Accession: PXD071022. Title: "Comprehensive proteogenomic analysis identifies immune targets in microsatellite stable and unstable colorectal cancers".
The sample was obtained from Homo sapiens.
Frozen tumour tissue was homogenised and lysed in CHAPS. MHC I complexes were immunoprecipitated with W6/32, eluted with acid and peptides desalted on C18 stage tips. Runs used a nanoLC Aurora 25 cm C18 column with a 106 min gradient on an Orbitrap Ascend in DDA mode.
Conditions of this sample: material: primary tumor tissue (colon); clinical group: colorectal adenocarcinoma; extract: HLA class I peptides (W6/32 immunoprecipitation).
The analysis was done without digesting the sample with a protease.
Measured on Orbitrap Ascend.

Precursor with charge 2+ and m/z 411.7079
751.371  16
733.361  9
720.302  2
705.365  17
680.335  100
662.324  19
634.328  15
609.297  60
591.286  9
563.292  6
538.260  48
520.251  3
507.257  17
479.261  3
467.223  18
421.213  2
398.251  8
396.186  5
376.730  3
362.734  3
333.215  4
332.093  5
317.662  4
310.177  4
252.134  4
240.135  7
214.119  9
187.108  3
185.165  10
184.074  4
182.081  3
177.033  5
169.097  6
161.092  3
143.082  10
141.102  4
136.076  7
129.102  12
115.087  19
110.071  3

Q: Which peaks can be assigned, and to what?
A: 115.087 [a2], 136.076 [immonium Y], 143.082 [b2], 214.119 [b3], 396.186 [y4], 467.223 [y5], 520.251 [y6-H2O], 538.260 [y6], 591.286 [y7-H2O], 609.297 [y7], 662.324 [y8-H2O], 680.335 [y8], 733.361 [y9-H2O], 751.371 [y9]

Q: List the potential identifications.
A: AAAAAAASGY-(amid)
How sure: probable

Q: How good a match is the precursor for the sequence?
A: The m/z calculates to 411.7089, so the error is -2.3 ppm.

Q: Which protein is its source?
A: Transcription factor SOX-3 (SOX3, P41225), residues 324 to 333.

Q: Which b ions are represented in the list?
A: b2 and b3.

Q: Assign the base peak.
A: The peak at m/z 680.335 comes from y8, that is, the last 8 residues (AAAAASGY), charge 1+.